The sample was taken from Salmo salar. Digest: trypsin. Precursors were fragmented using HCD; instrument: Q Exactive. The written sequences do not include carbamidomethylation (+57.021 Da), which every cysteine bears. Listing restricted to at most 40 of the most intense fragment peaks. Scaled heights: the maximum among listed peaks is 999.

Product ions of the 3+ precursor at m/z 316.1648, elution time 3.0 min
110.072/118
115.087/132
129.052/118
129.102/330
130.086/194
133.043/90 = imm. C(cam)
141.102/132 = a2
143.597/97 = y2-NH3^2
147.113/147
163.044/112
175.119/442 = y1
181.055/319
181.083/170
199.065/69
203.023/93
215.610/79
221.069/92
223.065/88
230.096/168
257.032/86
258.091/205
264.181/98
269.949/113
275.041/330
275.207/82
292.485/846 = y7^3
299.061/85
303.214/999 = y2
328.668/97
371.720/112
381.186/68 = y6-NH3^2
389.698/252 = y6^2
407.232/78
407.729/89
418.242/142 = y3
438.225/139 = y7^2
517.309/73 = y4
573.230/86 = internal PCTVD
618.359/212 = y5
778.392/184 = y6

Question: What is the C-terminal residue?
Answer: That is arginine (R).

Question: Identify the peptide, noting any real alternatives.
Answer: APCTVDKR
ID confidence: 0.99